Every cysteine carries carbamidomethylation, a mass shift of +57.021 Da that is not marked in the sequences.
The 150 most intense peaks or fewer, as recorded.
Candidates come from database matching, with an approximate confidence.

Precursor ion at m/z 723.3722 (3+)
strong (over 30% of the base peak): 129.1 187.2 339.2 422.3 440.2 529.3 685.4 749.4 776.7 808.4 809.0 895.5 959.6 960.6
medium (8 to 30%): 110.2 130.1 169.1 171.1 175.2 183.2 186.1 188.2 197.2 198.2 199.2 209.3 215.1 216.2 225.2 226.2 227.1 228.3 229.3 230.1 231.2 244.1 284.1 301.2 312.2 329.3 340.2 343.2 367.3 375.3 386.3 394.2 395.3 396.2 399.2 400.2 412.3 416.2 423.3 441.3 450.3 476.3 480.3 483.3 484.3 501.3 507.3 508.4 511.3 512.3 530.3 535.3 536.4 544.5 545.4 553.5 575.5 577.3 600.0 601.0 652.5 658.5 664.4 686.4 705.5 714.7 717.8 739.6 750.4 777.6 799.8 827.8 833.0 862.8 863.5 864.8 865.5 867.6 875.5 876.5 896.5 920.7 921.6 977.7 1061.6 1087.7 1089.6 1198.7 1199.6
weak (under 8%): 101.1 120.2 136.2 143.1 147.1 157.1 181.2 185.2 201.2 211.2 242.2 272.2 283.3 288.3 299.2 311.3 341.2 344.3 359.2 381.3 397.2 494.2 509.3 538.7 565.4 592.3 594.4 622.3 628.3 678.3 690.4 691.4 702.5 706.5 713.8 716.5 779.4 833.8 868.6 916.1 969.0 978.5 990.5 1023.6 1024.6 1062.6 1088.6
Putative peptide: [Gln->pyro-Glu]-QLNTLGQDDIKPIPSDM[Oxidation]KR (confident, 99%)
Precursor error: +0.2 ppm
Share of listed intensity explained: 28%
Bond coverage: 11 of 18
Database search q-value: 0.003
Protein's organism: Salmonella phage
Measured neutral mass: 2167.095 Da
Order taken from the database: Q1-L2, G6-D8, D9-I10, P12-I13, P14-S15, M17-K18
Ions assigned: 157.1 = y1-H2O | 175.2 = y1 | 197.2 = a2 | 225.2 = b2 | 283.3 = y4++ | 311.3 = a3 | 339.2 = b3 | 375.3 = y6++ | 412.3 = a4 | 422.3 = b4-H2O | 440.2 = b4 | 441.3 = b4 13C | 450.3 = y3 | 535.3 = b5-H2O or y9-H2O++ | 544.5 = y9++ | 565.4 = y4 | 658.5 = y11++ | 749.4 = y6 | 750.4 = y6 13C | 808.4 = y14++ | 959.6 = y8 | 960.6 = y8 13C | 1087.7 = y9 | 1088.6 = y9 13C

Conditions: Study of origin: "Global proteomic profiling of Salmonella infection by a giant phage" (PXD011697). The sample was taken from Salmonella phage SPN3US. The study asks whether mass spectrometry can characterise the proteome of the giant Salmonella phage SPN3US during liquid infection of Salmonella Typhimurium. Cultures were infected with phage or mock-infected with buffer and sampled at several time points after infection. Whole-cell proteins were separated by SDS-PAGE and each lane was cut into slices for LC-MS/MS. The sample: material: cells; medium: M9CA medium with glucose. Peptides were produced with trypsin as the protease. MS/MS acquired on Orbitrap Fusion Lumos. Expect fragment mass errors of up to 0.5 m/z.